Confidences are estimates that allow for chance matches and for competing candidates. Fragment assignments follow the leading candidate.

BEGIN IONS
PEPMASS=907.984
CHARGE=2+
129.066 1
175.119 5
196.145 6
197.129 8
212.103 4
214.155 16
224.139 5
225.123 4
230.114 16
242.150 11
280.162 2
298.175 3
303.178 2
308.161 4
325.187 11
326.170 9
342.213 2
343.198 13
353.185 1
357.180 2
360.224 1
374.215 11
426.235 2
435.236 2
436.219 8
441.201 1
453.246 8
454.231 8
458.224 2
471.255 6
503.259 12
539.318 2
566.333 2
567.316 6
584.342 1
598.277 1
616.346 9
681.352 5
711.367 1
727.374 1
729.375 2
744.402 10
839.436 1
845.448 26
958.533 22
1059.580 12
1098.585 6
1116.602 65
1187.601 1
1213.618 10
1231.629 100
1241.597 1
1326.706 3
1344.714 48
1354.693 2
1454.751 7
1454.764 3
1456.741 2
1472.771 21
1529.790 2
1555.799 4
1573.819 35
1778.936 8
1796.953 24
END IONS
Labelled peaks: 175.119 (y1), 303.178 (y2), 374.215 (y3), 503.259 (y4), 616.346 (y5), 744.402 (y6), 845.448 (y7), 958.533 (y8), 1059.580 (y9), 1116.602 (y10), 1231.629 (y11), 1344.714 (y12), 1472.771 (y13), 1573.819 (y14), 242.150 (b2), 343.198 (b3), 471.255 (b4), 584.342 (b5), 727.374 (y6-NH3), 1098.585 (y10-H2O), 1213.618 (y11-H2O), 1326.706 (y12-H2O), 1454.764 (y13-H2O), 1555.799 (y14-H2O), 224.139 (b2-H2O), 225.123 (b2-NH3), 325.187 (b3-H2O), 326.170 (b3-NH3), 453.246 (b4-H2O), 454.231 (b4-NH3), 566.333 (b5-H2O), 567.316 (b5-NH3), 681.352 (b6-H2O), 214.155 (a2), 212.103 (int TQ-H2O), 230.114 (int TQ), 357.180 (int QID), 458.224 (int TQID)
Possible peptides:
1. QLTQIDGTLTQIEAQR [almost certain, 99%]
Modified residues: none
Formula: C76H131N23O28
Calculated monoisotopic mass: 1813.9534 Da
Observed mass: 1813.953 Da
Residues whose order the peaks leave open: Q1-L2

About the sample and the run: Species listed for the study: Spodoptera frugiperda and Trichoplusia ni. Sample conditions: strain: High Five; material: cells; extract: tryptic peptides, high pH reversed-phase prefractionated; method: MaxQuant Andromeda peak list, HCD FTMS. Protein digestion was performed with trypsin. Charge deconvolution was applied to those fragments whose charge was readable.